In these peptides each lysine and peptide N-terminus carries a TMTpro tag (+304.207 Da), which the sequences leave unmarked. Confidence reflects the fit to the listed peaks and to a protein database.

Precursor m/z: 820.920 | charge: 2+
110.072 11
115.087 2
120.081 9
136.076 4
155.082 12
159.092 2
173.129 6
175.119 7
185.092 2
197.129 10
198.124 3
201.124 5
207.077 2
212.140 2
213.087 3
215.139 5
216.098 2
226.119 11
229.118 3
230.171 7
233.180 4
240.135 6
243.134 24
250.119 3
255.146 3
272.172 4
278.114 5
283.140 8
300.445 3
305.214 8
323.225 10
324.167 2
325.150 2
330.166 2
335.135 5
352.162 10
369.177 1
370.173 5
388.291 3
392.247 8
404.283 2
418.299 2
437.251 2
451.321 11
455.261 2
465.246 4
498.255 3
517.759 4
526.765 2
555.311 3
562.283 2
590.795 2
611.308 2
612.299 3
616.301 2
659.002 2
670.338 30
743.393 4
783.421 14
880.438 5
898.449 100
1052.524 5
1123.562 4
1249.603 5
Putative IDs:
1. SYDLDPGAGSLEI - 99%
PTMs: only the fixed ones
Formula: C66[13C]7H114N14[15N]2O26
Explained intensity: 62%
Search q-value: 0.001
Organism: Homo sapiens
Observed mass: 1639.825 Da
Stretches of unproven order: P6-G7, G9-I13
Identified fragments: 898.449 (b5), 670.338 (b3), 243.134 (y2-18), 783.421 (b4), 155.082 (int PG), 226.119 (int PGA), 283.140 (int PGAG), 392.247 (b1), 305.214 (intact tag), 173.129 (int SL-28), 1052.524 (b7), 201.124 (int SL), 370.173 (int PGAGS), 1249.603 (y12), 880.438 (b5-18), 1123.562 (b8), 743.393 (y8), 136.076 (imm. Y), 555.311 (b2), 213.087 (int DP), 229.118 (int DL), 216.098 (int AGS), 185.092 (int DP-28), 330.166 (int SLE)

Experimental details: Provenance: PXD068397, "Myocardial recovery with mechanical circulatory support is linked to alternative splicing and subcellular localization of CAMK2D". Source species: Homo sapiens. Cleavage enzyme: trypsin. Tandem mass spectra were obtained on Q Exactive HF-X. Fragment peaks have been charge-reduced to 1+ wherever their charge could be determined.